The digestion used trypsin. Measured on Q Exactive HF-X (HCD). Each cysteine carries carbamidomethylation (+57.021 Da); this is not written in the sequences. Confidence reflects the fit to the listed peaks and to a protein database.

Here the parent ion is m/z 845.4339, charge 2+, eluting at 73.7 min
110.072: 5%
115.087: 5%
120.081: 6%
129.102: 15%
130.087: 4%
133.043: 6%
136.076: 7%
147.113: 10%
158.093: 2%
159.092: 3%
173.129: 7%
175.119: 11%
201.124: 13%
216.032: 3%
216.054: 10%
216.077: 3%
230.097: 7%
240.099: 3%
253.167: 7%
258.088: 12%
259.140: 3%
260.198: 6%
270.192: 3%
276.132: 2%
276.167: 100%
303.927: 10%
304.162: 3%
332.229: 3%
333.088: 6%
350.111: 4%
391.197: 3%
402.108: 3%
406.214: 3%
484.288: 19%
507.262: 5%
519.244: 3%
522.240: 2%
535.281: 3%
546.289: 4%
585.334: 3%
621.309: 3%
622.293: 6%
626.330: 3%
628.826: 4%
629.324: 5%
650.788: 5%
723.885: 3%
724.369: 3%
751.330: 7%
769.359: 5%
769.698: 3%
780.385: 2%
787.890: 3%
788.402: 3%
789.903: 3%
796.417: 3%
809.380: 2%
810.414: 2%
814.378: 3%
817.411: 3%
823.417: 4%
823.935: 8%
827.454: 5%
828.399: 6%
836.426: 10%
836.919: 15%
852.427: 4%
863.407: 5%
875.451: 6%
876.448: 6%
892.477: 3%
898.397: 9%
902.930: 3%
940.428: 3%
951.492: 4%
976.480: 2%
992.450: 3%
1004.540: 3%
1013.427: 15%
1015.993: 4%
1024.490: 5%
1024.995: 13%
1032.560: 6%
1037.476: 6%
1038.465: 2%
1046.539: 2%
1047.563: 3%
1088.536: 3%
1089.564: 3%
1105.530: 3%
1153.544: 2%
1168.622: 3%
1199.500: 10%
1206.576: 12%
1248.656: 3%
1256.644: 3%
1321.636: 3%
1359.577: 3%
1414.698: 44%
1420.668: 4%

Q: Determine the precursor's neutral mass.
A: The neutral mass is 1688.853 Da, from (m/z − 1.00728) × 2.

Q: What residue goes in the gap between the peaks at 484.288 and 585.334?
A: The separation is 101.046, consistent with threonine (T) at residue mass 101.048.

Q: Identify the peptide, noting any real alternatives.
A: IRVDTLENQVMDTR - near certain

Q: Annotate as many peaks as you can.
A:
mz,ion
158.093,y1-NH3
175.119,y1
253.167,b2-NH3
259.140,y2-NH3
270.192,b2
276.167,y2
391.197,y3
484.288,b4
522.240,y4
535.281,b9(2+)
585.334,b5
621.309,y5
780.385,y13-NH3(2+)
827.454,b7
836.426,prec-H2O(2+)
836.919,prec-NH3(2+)
863.407,y7
992.450,y8
1105.530,y9
1168.622,b10
1206.576,y10
1414.698,b12
1420.668,y12

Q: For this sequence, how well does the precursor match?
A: Theoretical m/z 845.4331; mass error +1.0 ppm.

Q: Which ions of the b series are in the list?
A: b2, b4, b5, b7, b9, b10 and b12.

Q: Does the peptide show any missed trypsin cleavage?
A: Number missed: 1, directly after R2.